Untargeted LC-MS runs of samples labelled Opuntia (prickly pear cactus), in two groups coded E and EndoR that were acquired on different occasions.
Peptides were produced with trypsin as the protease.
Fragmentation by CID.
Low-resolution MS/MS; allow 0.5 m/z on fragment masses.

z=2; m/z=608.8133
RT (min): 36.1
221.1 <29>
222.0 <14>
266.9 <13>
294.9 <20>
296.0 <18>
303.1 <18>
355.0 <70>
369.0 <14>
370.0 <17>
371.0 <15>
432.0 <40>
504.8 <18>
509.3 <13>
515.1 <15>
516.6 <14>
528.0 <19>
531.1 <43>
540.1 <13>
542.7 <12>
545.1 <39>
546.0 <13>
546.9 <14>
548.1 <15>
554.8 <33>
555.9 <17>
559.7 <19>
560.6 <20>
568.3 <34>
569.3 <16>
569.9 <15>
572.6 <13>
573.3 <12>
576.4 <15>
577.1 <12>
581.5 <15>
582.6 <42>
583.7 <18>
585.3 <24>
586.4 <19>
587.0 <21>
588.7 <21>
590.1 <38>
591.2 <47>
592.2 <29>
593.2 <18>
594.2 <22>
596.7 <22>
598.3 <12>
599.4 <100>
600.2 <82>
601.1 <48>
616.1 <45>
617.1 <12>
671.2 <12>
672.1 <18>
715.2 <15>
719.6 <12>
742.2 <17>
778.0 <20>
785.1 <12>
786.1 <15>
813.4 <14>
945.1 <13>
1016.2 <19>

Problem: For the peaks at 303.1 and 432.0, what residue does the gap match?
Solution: The residue mass of glutamate (E) is 129.0, which matches the gap of 128.9.

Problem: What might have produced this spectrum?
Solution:
#1 ISADDVALEQR, probability 99%

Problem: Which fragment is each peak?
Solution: 303.1 [y2], 369.0 [b4-H2O], 432.0 [y3], 545.1 [y4], 546.0 [y4+i], 599.4 [p-H2O(2+)], 616.1 [y5], 617.1 [y5+i], 672.1 [b7], 715.2 [y6], 785.1 [b8], 1016.2 [y9]

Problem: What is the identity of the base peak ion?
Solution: The signal at m/z 599.4 is annotated p-H2O(2+): the whole peptide after loss of water.

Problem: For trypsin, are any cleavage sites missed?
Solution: Missed cleavages: none.

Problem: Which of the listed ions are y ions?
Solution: y2, y3, y4, y5, y6 and y9.